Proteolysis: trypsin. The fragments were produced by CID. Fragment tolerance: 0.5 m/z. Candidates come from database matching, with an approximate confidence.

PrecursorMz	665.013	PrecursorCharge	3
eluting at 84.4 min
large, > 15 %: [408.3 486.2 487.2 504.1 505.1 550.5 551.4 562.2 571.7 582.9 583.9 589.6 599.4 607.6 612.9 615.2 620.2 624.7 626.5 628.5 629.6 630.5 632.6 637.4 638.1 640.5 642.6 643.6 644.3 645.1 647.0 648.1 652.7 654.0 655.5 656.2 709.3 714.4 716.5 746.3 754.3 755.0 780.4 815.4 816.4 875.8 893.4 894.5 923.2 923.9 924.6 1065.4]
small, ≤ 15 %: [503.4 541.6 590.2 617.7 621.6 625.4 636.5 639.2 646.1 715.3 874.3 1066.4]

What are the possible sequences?
GYNNIFAIGDITDIPEIK [very strong]

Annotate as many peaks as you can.
| m/z | ion |
|---|---|
| 408.3 | y7 2+ |
| 486.2 | y4 |
| 487.2 | y4 13C |
| 562.2 | b5 |
| 599.4 | y5 |
| 607.6 | y11 2+ |
| 640.5 | b12 2+ |
| 709.3 | b6 |
| 714.4 | y6 |
| 715.3 | y6 13C |
| 716.5 | y13 2+ |
| 754.3 | b14 2+ |
| 780.4 | b7 |
| 815.4 | y7 |
| 816.4 | y7 13C |
| 893.4 | b8 |
| 923.9 | b17 2+ |
| 1065.4 | b10 |
| 1066.4 | b10 13C |

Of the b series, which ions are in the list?
b5, b6, b7, b8, b10, b12, b14 and b17.

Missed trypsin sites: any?
Zero.

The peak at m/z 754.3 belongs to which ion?
What appears at m/z 754.3 is b14 2+, namely the first 14 residues (GYNNIFAIGDITDI), charge 2+.

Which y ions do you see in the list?
y4, y5, y6, y7, y11 and y13.